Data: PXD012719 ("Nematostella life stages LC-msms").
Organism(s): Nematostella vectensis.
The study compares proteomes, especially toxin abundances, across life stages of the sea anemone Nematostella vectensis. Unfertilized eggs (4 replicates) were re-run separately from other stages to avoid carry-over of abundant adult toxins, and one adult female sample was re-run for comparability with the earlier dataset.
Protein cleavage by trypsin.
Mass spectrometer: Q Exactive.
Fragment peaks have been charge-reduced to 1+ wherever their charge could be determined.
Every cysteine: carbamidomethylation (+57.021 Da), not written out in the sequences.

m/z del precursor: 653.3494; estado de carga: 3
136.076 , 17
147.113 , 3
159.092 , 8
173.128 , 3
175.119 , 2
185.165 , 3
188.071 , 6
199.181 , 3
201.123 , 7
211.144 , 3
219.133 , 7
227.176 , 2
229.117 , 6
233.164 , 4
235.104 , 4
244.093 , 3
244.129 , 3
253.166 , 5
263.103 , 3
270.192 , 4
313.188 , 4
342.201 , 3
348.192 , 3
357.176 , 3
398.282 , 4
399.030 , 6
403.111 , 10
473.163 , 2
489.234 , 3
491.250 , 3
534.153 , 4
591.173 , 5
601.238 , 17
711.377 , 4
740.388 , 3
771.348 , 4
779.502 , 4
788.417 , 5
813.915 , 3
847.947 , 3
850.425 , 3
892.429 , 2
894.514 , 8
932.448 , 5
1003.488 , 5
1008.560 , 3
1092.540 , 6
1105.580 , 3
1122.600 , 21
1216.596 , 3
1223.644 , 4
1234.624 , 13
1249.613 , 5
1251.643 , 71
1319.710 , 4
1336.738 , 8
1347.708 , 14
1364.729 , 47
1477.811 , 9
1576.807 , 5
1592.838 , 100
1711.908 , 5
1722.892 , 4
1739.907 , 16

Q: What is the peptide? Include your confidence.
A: IRKPNAVDNNELLDFLS (high, 99%)

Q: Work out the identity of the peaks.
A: 199.181 [internal LL-CO]; 201.123 [y2-H2O]; 219.133 [y2]; 227.176 [internal LL]; 229.117 [internal LD]; 244.093 [internal NE]; 253.166 [b2-NH3]; 263.103 [internal DF]; 270.192 [b2]; 342.201 [internal LLD]; 348.192 [y3-H2O]; 357.176 [internal NEL]; 473.163 [internal DNNE]; 788.417 [b14-NH3++]; 894.514 [b8]; 1008.560 [b9]; 1105.580 [b10-NH3]; 1122.600 [b10]; 1223.644 [a11]; 1234.624 [b11-NH3]; 1251.643 [b11]; 1336.738 [a12]; 1347.708 [b12-NH3]; 1364.729 [b12]; 1477.811 [b13]; 1592.838 [b14]; 1711.908 [a15]; 1722.892 [b15-NH3]; 1739.907 [b15]

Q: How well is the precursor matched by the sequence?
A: -0.3 ppm, based on a calculated m/z of 653.3496.

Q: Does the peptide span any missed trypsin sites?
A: n = 1; after R2.